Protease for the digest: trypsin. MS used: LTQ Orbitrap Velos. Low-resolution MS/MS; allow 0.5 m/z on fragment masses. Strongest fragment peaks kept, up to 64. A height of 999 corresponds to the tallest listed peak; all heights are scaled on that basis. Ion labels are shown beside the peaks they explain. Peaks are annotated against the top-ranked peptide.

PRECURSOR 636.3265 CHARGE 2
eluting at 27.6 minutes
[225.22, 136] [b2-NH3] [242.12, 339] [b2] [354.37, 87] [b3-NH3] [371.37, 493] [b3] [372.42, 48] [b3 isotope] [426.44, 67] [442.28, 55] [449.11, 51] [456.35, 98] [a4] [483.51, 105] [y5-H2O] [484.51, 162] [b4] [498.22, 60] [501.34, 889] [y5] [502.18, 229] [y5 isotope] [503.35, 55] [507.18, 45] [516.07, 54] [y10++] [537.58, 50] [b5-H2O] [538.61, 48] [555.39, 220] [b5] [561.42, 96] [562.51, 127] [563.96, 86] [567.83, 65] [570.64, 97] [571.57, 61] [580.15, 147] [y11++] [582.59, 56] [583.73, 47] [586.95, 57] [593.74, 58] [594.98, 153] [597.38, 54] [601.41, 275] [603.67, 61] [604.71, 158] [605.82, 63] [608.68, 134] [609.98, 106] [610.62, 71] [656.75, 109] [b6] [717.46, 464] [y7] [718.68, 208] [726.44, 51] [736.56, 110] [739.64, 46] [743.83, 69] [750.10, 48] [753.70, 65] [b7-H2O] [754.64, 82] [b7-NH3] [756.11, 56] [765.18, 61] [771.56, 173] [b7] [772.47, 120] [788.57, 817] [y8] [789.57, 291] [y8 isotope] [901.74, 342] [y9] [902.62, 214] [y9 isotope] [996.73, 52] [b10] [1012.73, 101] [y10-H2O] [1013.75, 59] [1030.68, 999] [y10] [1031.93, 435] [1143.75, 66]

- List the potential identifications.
  IQEIATDPGAEK
Probability: 99%

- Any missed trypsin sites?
  No, none.